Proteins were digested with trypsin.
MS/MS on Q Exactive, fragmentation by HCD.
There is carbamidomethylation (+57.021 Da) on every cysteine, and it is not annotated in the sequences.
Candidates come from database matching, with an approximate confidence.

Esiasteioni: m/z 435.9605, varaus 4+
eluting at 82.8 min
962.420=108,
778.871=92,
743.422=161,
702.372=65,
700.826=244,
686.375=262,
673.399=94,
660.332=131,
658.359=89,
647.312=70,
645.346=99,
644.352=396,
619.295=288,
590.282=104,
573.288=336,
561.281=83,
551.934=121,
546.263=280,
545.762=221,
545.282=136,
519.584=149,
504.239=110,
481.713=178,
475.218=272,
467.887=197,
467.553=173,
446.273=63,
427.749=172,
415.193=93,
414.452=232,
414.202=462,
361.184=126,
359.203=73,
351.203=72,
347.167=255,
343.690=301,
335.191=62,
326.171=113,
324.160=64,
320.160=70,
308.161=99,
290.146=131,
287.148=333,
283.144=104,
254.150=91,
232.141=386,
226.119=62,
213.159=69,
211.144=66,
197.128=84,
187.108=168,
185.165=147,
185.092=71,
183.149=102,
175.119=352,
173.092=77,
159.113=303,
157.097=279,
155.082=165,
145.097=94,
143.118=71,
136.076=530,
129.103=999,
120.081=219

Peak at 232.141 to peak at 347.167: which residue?
It works out to 115.026, which fits asparagine (N) with deamidation (residue mass 115.027).

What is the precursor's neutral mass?
1739.813 Da. Working: subtract the proton mass 1.00728 from the m/z, then multiply by 4.

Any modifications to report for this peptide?
Yes. Modification entry: deamidation on N13.

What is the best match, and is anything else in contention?
SPGVYFKDEQDKN(deam)GR, 0.99

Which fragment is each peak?
mz,ion
175.119,y1
232.141,y2
347.167,y3
962.420,y8
481.713,y8²⁺
545.762,y9²⁺
619.295,y10²⁺
700.826,y11²⁺
467.553,y11³⁺
778.871,y13²⁺
519.584,y13³⁺
551.934,y14³⁺
414.202,y14⁴⁺
185.092,b2
415.193,y7-H2O²⁺
157.097,a2
254.150,int PGV
320.160,int GVY
120.081,imm F
136.076,imm Y
414.452,y14⁴⁺+i
467.887,y11³⁺+i
546.263,y9²⁺+i